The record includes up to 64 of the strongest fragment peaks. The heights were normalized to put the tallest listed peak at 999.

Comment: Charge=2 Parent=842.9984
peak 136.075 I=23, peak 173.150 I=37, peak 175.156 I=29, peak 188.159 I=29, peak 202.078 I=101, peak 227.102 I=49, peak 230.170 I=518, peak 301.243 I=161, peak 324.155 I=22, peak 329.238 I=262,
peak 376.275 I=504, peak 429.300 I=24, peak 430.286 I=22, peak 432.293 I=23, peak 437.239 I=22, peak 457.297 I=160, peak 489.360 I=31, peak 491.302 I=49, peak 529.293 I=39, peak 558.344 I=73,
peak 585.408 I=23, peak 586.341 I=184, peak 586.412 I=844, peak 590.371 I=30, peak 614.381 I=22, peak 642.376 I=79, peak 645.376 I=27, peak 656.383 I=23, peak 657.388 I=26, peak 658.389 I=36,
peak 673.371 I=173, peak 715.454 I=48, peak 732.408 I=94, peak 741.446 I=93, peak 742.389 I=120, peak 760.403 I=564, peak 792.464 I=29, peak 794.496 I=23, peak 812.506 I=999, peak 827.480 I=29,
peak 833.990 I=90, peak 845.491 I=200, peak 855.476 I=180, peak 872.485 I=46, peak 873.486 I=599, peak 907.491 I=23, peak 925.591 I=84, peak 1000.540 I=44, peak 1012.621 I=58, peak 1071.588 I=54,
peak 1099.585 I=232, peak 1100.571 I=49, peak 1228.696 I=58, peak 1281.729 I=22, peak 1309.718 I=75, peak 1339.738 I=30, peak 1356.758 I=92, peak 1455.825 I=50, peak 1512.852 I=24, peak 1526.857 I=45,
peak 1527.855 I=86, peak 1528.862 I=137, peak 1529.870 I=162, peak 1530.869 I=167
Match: [TMT6plex]-VQESSIPEPIK[TMT6plex]
Match confidence: near certain, 99%
Elemental formula: C70[13C]8H131N15[15N]2O23
Precursor error: +0.6 ppm
Matched intensity: 81%
Observed mass: 1683.982 Da
Fragment matches:
peak 136.075 I=23 (?), peak 173.150 I=37 (?), peak 175.156 I=29 (?), peak 188.159 I=29 (?), peak 202.078 I=101 (?), peak 227.102 I=49 (internal PE), peak 230.170 I=518 (cleaved tag), peak 301.243 I=161 (a1), peak 324.155 I=22 (internal PEP), peak 329.238 I=262 (b1),
peak 376.275 I=504 (y1), peak 429.300 I=24 (a2), peak 430.286 I=22 (?), peak 432.293 I=23 (?), peak 437.239 I=22 (internal IPEP), peak 457.297 I=160 (b2), peak 489.360 I=31 (y2), peak 491.302 I=49 (?), peak 529.293 I=39 (?), peak 558.344 I=73 (a3),
peak 585.408 I=23 (?), peak 586.341 I=184 (b3), peak 586.412 I=844 (y3), peak 590.371 I=30 (?), peak 614.381 I=22 (?), peak 642.376 I=79 (?), peak 645.376 I=27 (a4), peak 656.383 I=23 (?), peak 657.388 I=26 (?), peak 658.389 I=36 (?),
peak 673.371 I=173 (b4), peak 715.454 I=48 (y4), peak 732.408 I=94 (a5), peak 741.446 I=93 (?), peak 742.389 I=120 (b5-H2O), peak 760.403 I=564 (b5), peak 792.464 I=29 (?), peak 794.496 I=23 (y5-H2O), peak 812.506 I=999 (y5), peak 827.480 I=29 (?),
peak 833.990 I=90 (precursor-H2O^2), peak 845.491 I=200 (a6), peak 855.476 I=180 (b6-H2O), peak 872.485 I=46 (?), peak 873.486 I=599 (b6), peak 907.491 I=23 (?), peak 925.591 I=84 (y6), peak 1000.540 I=44 (?), peak 1012.621 I=58 (y7), peak 1071.588 I=54 (a8),
peak 1099.585 I=232 (b8), peak 1100.571 I=49 (?), peak 1228.696 I=58 (y9), peak 1281.729 I=22 (a10), peak 1309.718 I=75 (b10), peak 1339.738 I=30 (y10-NH3), peak 1356.758 I=92 (y10), peak 1455.825 I=50 (?), peak 1512.852 I=24 (?), peak 1526.857 I=45 (?),
peak 1527.855 I=86 (?), peak 1528.862 I=137 (?), peak 1529.870 I=162 (?), peak 1530.869 I=167 (?)

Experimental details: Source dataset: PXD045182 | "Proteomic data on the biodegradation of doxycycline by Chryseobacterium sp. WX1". Taxonomy: Chryseobacterium sp. P567. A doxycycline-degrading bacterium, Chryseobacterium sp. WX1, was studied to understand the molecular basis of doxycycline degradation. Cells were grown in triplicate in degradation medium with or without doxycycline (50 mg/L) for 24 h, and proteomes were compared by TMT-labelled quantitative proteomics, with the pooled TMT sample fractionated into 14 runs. Sample details: strain: WX1; material: cells; time: 24 h; medium: doxycycline degradation medium. Proteolysis was carried out with trypsin. MS2 spectra: HCD, acquired on Orbitrap Exploris 480.